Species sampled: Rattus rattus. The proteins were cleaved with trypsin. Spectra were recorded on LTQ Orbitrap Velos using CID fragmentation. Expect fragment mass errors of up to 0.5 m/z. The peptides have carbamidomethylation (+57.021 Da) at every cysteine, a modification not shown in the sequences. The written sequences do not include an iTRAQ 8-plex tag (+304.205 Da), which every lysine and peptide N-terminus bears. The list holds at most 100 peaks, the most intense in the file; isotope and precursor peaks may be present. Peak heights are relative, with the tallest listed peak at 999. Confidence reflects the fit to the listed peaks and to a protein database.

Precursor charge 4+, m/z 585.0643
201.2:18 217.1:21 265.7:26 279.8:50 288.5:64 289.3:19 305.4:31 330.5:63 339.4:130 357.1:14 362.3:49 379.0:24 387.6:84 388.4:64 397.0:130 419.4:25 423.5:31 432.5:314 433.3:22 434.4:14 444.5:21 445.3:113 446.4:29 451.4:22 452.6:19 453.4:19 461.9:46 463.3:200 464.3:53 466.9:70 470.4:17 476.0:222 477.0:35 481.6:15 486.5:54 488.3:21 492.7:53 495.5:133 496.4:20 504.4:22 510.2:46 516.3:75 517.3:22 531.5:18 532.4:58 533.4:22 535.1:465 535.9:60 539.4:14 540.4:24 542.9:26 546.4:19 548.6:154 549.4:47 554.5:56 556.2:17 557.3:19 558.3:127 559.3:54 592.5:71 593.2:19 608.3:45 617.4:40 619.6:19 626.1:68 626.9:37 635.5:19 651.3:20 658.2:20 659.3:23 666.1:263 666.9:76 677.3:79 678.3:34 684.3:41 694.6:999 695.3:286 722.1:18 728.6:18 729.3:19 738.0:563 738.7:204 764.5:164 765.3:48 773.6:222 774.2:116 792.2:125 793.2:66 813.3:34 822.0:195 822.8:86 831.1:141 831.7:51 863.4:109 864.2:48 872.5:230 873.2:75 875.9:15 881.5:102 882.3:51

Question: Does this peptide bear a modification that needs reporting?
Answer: No modifications to list.

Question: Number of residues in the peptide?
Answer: Its length is 19 residues.

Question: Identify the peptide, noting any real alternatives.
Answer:
  GTITDASGFDPLRDAEVLR: 0.99

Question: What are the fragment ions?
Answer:
* 432.5 = b6 2+
* 463.3 = b2 or y12 3+
* 535.1 = y9 2+
* 558.3 = b3-H2O
* 559.3 = b3-H2O isotope
* 666.1 = y11 2+
* 677.3 = b4
* 678.3 = b4 isotope
* 694.6 = y12 2+
* 738.0 = y13 2+
* 773.6 = y14 2+
* 774.2 = b5-H2O
* 792.2 = b5
* 793.2 = b5 isotope
* 822.0 = y15-H2O 2+
* 831.1 = y15 2+
* 863.4 = b6
* 864.2 = b6 isotope
* 872.5 = y16-H2O 2+
* 881.5 = y16 2+